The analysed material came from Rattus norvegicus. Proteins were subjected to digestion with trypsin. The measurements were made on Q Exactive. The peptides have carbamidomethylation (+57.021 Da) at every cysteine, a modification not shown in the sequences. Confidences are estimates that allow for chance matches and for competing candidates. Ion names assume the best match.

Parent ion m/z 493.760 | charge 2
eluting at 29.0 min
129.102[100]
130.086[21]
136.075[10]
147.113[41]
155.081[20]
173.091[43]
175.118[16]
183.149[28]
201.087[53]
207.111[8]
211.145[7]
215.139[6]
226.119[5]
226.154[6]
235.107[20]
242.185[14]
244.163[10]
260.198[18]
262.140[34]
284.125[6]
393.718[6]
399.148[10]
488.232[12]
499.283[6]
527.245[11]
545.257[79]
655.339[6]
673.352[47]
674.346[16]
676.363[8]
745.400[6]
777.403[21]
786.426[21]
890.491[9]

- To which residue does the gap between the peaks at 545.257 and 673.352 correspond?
  The gap amounts to 128.095; the matching residue is lysine (K) at residue mass 128.095.

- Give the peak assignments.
  147.113: y1 +K, 262.140: y2 +D, 488.232: y4 +PE, 545.257: y5 +G, 673.352: y6 +K, 786.426: y7 +I, 393.718: y7^2+, 201.087: b2 +AE, 499.283: b5 +IKG, 129.102: y1-H2O, 130.086: y1-NH3, 527.245: y5-H2O, 655.339: y6-H2O, 173.091: a2, 155.081: GP internal, 242.185: IK internal, 284.125: GPE internal, 399.148: GPED internal

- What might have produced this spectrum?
  AEIKGPEDK - secure, 99%

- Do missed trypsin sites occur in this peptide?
  The number of missed sites is 1: after K4.